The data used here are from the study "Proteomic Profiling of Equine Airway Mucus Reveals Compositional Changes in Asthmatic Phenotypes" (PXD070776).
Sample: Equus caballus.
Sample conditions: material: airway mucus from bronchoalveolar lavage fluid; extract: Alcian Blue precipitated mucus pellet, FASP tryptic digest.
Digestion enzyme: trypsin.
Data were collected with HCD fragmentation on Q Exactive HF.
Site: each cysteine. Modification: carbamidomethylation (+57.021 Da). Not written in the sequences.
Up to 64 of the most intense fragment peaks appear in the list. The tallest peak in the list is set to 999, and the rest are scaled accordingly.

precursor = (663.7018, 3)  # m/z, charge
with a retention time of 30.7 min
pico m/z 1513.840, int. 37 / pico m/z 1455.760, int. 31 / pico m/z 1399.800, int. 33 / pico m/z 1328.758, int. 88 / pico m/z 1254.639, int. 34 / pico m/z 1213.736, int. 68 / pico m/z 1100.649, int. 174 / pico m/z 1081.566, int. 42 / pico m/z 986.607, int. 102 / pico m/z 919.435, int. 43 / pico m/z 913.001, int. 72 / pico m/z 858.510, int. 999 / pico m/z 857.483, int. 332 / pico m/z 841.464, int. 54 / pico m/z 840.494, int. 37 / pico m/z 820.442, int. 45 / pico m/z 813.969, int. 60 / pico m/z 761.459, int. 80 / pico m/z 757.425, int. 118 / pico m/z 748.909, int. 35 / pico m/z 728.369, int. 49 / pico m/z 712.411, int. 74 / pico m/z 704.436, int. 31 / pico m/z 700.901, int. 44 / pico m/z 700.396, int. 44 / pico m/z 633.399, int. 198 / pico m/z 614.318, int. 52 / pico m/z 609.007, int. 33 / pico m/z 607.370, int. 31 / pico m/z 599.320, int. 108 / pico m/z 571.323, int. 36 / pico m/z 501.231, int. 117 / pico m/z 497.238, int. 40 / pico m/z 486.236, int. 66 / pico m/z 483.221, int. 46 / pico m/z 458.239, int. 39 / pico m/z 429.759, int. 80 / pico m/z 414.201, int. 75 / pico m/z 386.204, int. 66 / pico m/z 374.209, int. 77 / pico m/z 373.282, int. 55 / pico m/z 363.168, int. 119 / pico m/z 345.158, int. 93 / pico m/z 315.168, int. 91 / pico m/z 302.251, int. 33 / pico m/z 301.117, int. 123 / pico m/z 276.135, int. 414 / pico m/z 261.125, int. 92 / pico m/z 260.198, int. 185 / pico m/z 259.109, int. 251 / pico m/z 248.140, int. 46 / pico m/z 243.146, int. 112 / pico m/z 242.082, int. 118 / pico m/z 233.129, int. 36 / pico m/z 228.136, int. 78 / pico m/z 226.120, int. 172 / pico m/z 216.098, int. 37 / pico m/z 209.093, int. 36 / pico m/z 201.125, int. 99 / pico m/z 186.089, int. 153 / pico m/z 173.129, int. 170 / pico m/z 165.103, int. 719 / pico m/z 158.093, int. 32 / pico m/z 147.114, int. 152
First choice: FQSLNADINKPGAPYILK, probability 0.99
Elemental formula: C92H145N23O26
Monoisotopic mass: 1988.0731 Da
Mass error: +5.3 ppm
Explained intensity: 75%
Precursor neutral mass: 1988.084 Da
Peak identities: [(147.114, "y1"), (158.093, "internal NA-28"), (173.129, "internal SL-28"), (186.089, "internal NA"), (201.125, "internal SL"), (216.098, "internal QS"), (226.120, "internal PGA"), (228.136, "internal LN"), (233.129, "internal PY-28"), (243.146, "internal NK"), (248.140, "a2"), (259.109, "b2-17"), (260.198, "y2"), (261.125, "internal PY"), (276.135, "b2"), (301.117, "internal NAD"), (315.168, "internal SLN"), (345.158, "b3-18"), (363.168, "b3"), (373.282, "y3"), (374.209, "internal PYI"), (386.204, "internal SLNA"), (414.201, "internal LNAD"), (429.759, "y8(2+)"), (458.239, "b4-18"), (486.236, "internal PGAPY"), (599.320, "internal PGAPYI"), (607.370, "y11(2+)"), (633.399, "y5"), (704.436, "y6"), (748.909, "y14-17(2+)"), (757.425, "y14(2+)"), (761.459, "y7"), (813.969, "y15(2+)"), (857.483, "y16(2+)"), (858.510, "y8"), (986.607, "y9"), (1100.649, "y10"), (1213.736, "y11"), (1328.758, "y12"), (1399.800, "y13"), (1513.840, "y14")]